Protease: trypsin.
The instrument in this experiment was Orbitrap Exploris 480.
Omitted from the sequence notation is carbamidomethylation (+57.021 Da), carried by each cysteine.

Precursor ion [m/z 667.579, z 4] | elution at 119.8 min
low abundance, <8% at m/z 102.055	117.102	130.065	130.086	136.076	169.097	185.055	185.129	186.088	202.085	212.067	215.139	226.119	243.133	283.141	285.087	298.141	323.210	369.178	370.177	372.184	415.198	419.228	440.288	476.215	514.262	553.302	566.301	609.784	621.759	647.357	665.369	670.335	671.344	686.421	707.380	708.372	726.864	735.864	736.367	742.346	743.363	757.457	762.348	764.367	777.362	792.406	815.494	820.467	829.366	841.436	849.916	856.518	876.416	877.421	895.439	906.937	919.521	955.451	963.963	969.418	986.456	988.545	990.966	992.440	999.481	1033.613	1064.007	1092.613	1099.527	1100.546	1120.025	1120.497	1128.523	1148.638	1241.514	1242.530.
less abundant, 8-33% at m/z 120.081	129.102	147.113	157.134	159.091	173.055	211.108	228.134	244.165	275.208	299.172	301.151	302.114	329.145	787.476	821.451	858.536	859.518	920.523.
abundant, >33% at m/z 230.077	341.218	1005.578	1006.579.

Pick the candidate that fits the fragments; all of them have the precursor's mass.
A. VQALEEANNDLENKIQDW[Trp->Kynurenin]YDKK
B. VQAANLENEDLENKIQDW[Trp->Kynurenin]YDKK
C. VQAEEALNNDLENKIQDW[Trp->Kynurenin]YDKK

A

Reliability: fairly high, 90%
Fragment matches:
129.102 y1-H2O
228.134 b2
275.208 y2
211.108 b2-NH3
147.113 y1
299.172 b3
159.091 imm(W)
792.406 y12++
986.456 y7
136.076 imm(Y)
743.363 y5
102.055 imm(E)
726.864 y11-H2O++
849.916 y13++
1099.527 y8
999.481 y16++
736.367 y11++ isotope
969.418 y7-NH3
735.864 y11++
955.451 y15-NH3++
130.086 y1-NH3
671.344 y10++
906.937 y14++
1128.523 y18++
963.963 y15++
1064.007 y17++
553.302 y4
990.966 y16-NH3++
372.184 y5++
670.335 b6